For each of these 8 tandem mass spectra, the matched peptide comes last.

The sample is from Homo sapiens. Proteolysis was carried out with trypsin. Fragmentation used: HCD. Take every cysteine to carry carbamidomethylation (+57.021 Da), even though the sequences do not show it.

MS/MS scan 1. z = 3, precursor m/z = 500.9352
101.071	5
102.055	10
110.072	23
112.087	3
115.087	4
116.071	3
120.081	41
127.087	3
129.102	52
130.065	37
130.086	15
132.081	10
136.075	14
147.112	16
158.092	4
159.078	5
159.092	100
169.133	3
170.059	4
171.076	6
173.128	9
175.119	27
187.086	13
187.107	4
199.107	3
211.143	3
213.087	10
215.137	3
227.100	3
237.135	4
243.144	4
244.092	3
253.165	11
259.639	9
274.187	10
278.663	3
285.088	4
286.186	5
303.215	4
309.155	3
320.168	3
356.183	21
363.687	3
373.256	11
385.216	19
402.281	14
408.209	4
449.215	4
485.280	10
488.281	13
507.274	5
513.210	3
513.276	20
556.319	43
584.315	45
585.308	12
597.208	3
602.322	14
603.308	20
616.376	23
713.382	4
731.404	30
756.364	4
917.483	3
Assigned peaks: {"147.112": "y1", "303.215": "y2", "402.281": "y3", "616.376": "y5", "731.404": "y6", "917.483": "y7", "385.216": "b3", "513.276": "b4", "584.315": "b5", "129.102": "y1-H2O", "130.086": "y1-NH3", "286.186": "y2-NH3", "253.165": "b2-NH3", "127.087": "b2-NH3²⁺", "485.280": "a4", "556.319": "a5", "101.071": "Q immonium", "112.087": "R-NH3 immonium", "159.092": "W immonium"}
First choice: IRDQAWDDVVRK (high, 99%)
PTMs: none

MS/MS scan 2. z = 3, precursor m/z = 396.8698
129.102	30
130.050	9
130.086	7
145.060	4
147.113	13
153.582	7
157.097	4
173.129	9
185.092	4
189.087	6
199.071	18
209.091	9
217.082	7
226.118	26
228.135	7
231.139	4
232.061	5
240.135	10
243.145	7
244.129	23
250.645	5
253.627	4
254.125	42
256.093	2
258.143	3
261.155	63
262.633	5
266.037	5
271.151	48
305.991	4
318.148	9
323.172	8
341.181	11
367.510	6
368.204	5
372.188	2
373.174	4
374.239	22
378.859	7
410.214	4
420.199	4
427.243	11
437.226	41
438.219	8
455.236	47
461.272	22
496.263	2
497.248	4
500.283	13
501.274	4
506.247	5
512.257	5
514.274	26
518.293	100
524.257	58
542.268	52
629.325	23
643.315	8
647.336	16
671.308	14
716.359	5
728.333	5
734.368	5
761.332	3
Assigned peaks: {"147.113": "y1", "261.155": "y2", "374.239": "y3", "461.272": "y4", "231.139": "y4²⁺", "518.293": "y5", "647.336": "y6", "734.368": "y7", "271.151": "b2", "368.204": "b3", "455.236": "b4", "542.268": "b5", "671.308": "b6", "728.333": "b7", "129.102": "y1-H2O", "130.086": "y1-NH3", "243.145": "y2-H2O", "244.129": "y2-NH3", "500.283": "y5-H2O", "250.645": "y5-H2O²⁺", "629.325": "y6-H2O", "716.359": "y7-H2O", "254.125": "b2-NH3", "437.226": "b4-H2O", "524.257": "b5-H2O", "262.633": "b5-H2O²⁺", "427.243": "a4", "514.274": "a5", "643.315": "a6", "145.060": "int(GS)", "157.097": "int(PS-CO)", "185.092": "int(PS)", "189.087": "int(SE-CO)", "199.071": "int(SE-H2O)", "217.082": "int(SE)", "228.135": "int(IN)", "240.135": "int(GSI-H2O)", "258.143": "int(GSI)", "372.188": "int(GSIN)"}
First choice: NRPSSEGSINK (high, 99%)
PTMs: none

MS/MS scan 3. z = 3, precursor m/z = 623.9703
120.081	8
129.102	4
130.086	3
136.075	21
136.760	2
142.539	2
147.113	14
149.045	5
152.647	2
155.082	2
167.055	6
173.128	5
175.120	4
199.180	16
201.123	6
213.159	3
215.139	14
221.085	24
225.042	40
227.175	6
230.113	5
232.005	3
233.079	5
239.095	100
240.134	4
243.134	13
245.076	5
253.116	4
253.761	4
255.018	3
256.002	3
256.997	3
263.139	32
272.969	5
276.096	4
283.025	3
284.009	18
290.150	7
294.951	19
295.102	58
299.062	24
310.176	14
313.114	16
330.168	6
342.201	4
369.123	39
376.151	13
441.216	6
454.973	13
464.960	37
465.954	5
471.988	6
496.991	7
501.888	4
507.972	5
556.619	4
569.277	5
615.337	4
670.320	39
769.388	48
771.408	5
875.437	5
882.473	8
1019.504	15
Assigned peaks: {"147.113": "y1", "310.176": "y2", "441.216": "y3", "569.277": "y4", "670.320": "y5", "769.388": "y6", "882.473": "y7", "243.134": "b2", "330.168": "b3", "129.102": "y1-H2O", "130.086": "y1-NH3", "215.139": "a2", "136.075": "Y immonium"}
First choice: IESLEDEGNIVTQMYK picked at isotope +1 (fairly high, 90%)
PTMs: none

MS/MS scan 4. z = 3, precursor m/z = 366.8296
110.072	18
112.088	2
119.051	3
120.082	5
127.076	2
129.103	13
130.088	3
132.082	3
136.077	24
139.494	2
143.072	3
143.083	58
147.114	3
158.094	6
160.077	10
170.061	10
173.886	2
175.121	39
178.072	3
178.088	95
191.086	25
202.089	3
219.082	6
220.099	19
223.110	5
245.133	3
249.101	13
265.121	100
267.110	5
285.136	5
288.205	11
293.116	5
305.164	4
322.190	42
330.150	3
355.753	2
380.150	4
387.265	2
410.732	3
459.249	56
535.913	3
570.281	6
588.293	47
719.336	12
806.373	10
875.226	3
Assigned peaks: {"175.121": "y1", "322.190": "y2", "459.249": "y3", "588.293": "y4", "719.336": "y5", "806.373": "y6", "293.116": "b2", "380.150": "b3", "158.094": "y1-NH3", "305.164": "y2-NH3", "570.281": "y4-H2O", "265.121": "a2", "191.086": "int(SM-CO)", "219.082": "int(SM)", "249.101": "int(EH-H2O)", "267.110": "int(EH)", "285.136": "int(HF)", "110.072": "H immonium", "112.088": "R-NH3 immonium", "120.082": "F immonium", "136.077": "Y immonium"}
First choice: (ac)-SYSMEHFR (high, 99%)
PTMs: acetylation on the N-terminus

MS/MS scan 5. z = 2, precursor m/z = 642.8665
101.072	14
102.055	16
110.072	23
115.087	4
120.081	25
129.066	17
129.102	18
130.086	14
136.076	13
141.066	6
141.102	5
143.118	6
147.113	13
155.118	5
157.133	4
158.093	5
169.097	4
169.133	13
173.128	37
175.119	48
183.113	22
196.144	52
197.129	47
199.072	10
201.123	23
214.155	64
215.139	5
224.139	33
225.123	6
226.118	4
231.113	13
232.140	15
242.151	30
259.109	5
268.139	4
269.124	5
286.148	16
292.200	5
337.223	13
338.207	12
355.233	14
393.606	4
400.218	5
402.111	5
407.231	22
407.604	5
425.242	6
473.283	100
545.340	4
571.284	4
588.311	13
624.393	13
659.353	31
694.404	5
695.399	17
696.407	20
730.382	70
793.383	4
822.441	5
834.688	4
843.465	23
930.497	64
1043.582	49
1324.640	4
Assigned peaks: {"175.119": "y1", "473.283": "y4", "588.311": "y5", "659.353": "y6", "730.382": "y7", "843.465": "y8", "930.497": "y9", "1043.582": "y10", "242.151": "b2", "355.233": "b3", "158.093": "y1-NH3", "286.148": "y2-NH3", "571.284": "y5-NH3", "224.139": "b2-H2O", "225.123": "b2-NH3", "337.223": "b3-H2O", "338.207": "b3-NH3", "425.242": "b4-NH3", "101.072": "a1", "214.155": "a2", "173.128": "int(LS-CO)", "183.113": "int(LS-H2O)", "201.123": "int(LS)"}
First choice: QLLSLAAN(deam)GIQR (high, 99%)
PTMs: deamidation on N8

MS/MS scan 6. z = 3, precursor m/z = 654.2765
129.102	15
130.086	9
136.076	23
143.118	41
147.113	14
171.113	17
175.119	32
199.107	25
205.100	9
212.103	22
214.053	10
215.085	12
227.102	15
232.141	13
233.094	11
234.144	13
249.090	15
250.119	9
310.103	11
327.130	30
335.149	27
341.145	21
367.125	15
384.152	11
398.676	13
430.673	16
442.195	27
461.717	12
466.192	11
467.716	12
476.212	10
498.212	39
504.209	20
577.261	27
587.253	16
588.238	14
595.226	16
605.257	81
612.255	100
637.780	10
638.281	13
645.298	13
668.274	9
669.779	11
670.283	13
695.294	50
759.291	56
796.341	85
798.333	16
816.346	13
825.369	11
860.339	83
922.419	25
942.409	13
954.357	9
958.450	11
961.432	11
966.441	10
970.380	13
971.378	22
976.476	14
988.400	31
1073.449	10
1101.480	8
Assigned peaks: {"175.119": "y1", "335.149": "y2", "498.212": "y3", "612.255": "y4", "759.291": "y5", "860.339": "y6", "430.673": "y6²⁺", "199.107": "b2", "442.195": "b4", "605.257": "b5", "816.346": "b7", "988.400": "b9", "1101.480": "b10", "595.226": "y4-NH3", "695.294": "y5-CH4SO", "796.341": "y6-CH4SO", "398.676": "y6-CH4SO²⁺", "966.441": "y8-CH4SO", "669.779": "y11-H2O²⁺", "970.380": "b9-H2O", "971.378": "b9-NH3", "171.113": "a2", "577.261": "a5", "212.103": "int(PN)", "227.102": "int(PE)", "249.090": "int(TM(ox))", "327.130": "int(PND)", "341.145": "int(PEN)", "384.152": "int(PNDG)", "504.209": "int(PENY)", "136.076": "Y immonium", "670.283": "y11-H2O²⁺ M+1"}
First choice: TPENYPNDGLTM(ox)NYCR (high, 99%)
PTMs: oxidation on M12

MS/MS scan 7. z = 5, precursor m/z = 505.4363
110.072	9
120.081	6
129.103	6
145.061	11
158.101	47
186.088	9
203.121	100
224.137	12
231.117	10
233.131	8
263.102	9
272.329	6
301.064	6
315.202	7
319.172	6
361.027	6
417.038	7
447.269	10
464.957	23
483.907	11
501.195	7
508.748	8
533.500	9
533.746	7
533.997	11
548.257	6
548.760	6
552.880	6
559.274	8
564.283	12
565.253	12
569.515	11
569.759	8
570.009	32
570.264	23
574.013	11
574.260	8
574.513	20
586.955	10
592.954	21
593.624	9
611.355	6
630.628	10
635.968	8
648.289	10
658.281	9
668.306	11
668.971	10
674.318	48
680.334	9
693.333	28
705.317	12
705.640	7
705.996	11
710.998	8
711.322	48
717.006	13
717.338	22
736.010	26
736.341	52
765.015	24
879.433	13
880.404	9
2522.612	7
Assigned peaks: {"447.269": "y4", "224.137": "y4²⁺", "693.333": "y6", "879.433": "y8", "508.748": "y9²⁺", "559.274": "y10²⁺", "680.334": "y12²⁺", "592.954": "y16³⁺", "635.968": "y17³⁺", "674.318": "y18³⁺", "717.006": "y19³⁺", "736.010": "y20³⁺", "765.015": "y21³⁺", "231.117": "b2", "129.103": "y1-H2O", "880.404": "y16-NH3²⁺", "203.121": "a2", "110.072": "H immonium", "717.338": "y19³⁺ M+1", "736.341": "y20³⁺ M+1"}
First choice: MVSGQDESSDKEITHSVMDSGRK (high, 99%)
PTMs: none

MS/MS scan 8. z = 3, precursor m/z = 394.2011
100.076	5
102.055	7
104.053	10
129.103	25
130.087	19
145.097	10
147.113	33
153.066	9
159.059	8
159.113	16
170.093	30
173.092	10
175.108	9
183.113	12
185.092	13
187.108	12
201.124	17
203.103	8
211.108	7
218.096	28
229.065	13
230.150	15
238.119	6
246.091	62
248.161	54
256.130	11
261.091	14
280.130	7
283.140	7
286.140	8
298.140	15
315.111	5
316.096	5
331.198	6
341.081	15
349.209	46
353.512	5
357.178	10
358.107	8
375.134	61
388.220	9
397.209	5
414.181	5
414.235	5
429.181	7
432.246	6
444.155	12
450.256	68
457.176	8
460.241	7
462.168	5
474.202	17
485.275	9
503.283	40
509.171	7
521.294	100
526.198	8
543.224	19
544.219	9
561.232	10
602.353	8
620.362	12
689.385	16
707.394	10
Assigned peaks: {"147.113": "y1", "248.161": "y2", "349.209": "y3", "175.108": "y3²⁺", "450.256": "y4", "521.294": "y5", "620.362": "y6", "707.394": "y7", "246.091": "b2", "375.134": "b3", "474.202": "b4", "561.232": "b5", "129.103": "y1-H2O", "130.087": "y1-NH3", "230.150": "y2-H2O", "331.198": "y3-H2O", "432.246": "y4-H2O", "503.283": "y5-H2O", "602.353": "y6-H2O", "689.385": "y7-H2O", "229.065": "b2-NH3", "358.107": "b3-NH3", "457.176": "b4-NH3", "543.224": "b5-H2O", "218.096": "a2", "145.097": "int(AT-CO)", "159.113": "int(VS-CO)", "173.092": "int(AT)", "185.092": "int(TT-H2O)", "187.108": "int(VS)", "203.103": "int(TT)", "261.091": "int(ME)", "102.055": "E immonium", "104.053": "M immonium"}
First choice: NMEVSVATTTK (high, 99%)
PTMs: none